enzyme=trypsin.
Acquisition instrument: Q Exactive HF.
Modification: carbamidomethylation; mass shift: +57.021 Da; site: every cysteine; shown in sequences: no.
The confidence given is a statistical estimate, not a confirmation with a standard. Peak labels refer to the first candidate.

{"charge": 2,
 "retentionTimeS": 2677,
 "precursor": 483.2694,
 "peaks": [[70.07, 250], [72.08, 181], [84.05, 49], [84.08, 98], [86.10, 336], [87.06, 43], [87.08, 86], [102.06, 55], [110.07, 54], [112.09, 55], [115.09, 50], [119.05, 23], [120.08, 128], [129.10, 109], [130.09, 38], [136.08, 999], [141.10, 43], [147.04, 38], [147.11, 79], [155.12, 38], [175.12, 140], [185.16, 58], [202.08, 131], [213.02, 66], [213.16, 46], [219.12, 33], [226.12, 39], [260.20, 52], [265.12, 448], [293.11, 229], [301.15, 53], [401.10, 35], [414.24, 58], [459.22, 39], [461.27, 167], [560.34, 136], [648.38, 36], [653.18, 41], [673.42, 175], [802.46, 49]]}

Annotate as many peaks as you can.
147.11	y1
260.20	y2
461.27	y4
560.34	y5
673.42	y6
802.46	y7
293.11	b2
129.10	y1-H2O
130.09	y1-NH3
265.12	a2
185.16	IV-CO internal
202.08	SN internal
213.16	IV internal
301.15	VSN internal
414.24	IVSN internal
72.08	imm. V
84.05	imm. E-H2O
84.08	imm. K-NH3
86.10	imm. L/I
87.06	imm. N
102.06	imm. E
136.08	imm. Y

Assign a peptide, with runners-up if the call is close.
{"YEIVSNIK": "99%"}